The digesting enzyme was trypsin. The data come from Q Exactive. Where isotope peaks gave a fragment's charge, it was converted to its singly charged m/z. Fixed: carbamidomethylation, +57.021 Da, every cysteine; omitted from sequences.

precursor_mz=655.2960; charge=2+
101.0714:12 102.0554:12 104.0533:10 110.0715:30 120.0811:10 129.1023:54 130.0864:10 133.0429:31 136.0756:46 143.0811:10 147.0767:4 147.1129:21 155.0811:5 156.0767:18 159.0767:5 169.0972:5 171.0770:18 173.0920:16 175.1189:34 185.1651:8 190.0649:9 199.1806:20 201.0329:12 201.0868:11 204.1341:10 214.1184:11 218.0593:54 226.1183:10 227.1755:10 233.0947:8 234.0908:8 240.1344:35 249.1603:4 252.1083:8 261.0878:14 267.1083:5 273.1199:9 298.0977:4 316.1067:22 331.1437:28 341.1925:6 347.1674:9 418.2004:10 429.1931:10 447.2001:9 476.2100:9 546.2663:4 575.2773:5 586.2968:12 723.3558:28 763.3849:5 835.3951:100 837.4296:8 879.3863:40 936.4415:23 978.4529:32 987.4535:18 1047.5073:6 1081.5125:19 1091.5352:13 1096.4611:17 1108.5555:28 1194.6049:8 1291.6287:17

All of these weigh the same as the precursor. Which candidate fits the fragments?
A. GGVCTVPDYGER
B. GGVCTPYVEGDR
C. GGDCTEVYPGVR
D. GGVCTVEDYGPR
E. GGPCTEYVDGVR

Final answer: B, GGVCTPYVEGDR.

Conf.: almost certain, 99%
Annotation: 835.40 = y7; 136.08 = Y immonium; 175.12 = y1; 133.04 = C(cam) immonium; 936.44 = y8; 102.06 = E immonium; 214.12 = b3; 418.20 = y7(2+); 347.17 = y3; 273.12 = y2-17; 476.21 = y4; 575.28 = y5